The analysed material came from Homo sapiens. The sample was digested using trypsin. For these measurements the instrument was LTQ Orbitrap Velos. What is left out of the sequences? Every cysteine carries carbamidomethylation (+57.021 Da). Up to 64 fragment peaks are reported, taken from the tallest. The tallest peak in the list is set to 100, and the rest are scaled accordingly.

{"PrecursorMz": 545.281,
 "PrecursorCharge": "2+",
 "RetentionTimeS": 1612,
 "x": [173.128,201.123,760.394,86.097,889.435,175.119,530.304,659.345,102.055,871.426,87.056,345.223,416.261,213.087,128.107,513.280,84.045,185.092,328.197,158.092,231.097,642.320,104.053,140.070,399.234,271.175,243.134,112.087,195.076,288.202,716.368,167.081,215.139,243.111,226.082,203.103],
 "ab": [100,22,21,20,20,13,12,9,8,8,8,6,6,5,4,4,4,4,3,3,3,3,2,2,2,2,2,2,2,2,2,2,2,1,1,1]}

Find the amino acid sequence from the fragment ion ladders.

The neutral mass of the precursor (m/z 545.281, 2+) is 1088.547 Da.

y series, read from the C-terminus, starting from water plus a proton (19.018):
y1 175.119: +156.101 = R
y2 288.202: +113.083 = L/I
y3 345.223: +57.021 = G
y4 416.261: +71.038 = A
y5 530.304: +114.043 = N
y6 659.345: +129.041 = E
y7 760.394: +101.049 = T
y8 889.435: +129.041 = E
MH+ - last y ion: 200.12 = maybe L/I + S, or T + V; order not shown

Putting the steps together: [gap 200.12]ETENAGLR. This is not a full sequence. Read L as L or I.

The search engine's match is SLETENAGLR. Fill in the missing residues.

The gap of 200.12 is SL, calculated 200.116.
The peptide's calculated mass is 1088.546 Da.

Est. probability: 99%
Ions assigned:
  84.045 Imm-E-H2O
  86.097 Imm-L/I
  87.056 Imm-N
  102.055 Imm-E
  112.087 Imm-R-NH3
  158.092 y1-NH3
  173.128 a2
  175.119 y1
  201.123 b2
  203.103 int ET-CO
  213.087 int ET-H2O
  215.139 int LE-CO
  231.097 int ET
  243.111 int NAG
  243.134 int LE
  271.175 y2-NH3
  288.202 y2
  328.197 y3-NH3
  345.223 y3
  399.234 y4-NH3
  416.261 y4
  513.280 y5-NH3
  530.304 y5
  642.320 y6-NH3
  659.345 y6
  760.394 y7
  871.426 y8-H2O
  889.435 y8